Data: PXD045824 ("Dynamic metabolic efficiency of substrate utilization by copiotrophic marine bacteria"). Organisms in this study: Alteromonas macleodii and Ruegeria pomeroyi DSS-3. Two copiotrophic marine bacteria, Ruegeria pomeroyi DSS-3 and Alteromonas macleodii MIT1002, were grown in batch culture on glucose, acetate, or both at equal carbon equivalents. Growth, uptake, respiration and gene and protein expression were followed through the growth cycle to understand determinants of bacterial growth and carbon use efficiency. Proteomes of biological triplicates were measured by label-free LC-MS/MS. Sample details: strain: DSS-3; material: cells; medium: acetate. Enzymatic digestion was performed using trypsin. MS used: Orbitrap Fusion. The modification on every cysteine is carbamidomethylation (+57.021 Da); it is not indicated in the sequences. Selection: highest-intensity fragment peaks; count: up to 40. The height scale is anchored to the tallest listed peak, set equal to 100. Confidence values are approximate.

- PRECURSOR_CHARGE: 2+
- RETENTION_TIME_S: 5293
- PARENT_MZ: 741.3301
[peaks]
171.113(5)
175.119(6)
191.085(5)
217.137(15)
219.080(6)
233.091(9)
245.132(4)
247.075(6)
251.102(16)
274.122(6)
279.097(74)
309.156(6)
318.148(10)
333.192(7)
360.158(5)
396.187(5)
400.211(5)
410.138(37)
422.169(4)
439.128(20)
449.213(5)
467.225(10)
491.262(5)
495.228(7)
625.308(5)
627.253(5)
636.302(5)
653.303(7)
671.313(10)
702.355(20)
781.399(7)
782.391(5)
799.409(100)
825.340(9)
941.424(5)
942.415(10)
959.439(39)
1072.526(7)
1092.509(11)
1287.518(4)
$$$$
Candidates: {"YDMICPPNSAWK": "99%"}
Modified residues: only the fixed ones
Mass error: -1.5 ppm
Explained intensity: 76%
Bond coverage: 7 of 11
Protein match: Proline iminopeptidase (pip, Q5LWK9)
Species: Ruegeria pomeroyi
Observed mass: 1480.646 Da
Ion assignments:
217.137: internal-MI-CO
219.080: internal-DM-CO
245.132: internal-MI
247.075: internal-DM
251.102: a2
274.122: internal-IC
279.097: b2
309.156: internal-PPN
333.192: y2
360.158: internal-DMI
396.187: internal-PPNS
400.211: y7^2
410.138: b3
467.225: internal-PPNSA
491.262: y4
653.303: internal-PPNSAW
702.355: y6
781.399: y7-H2O
799.409: y7
941.424: y8-H2O
942.415: y8-NH3
959.439: y8
1072.526: y9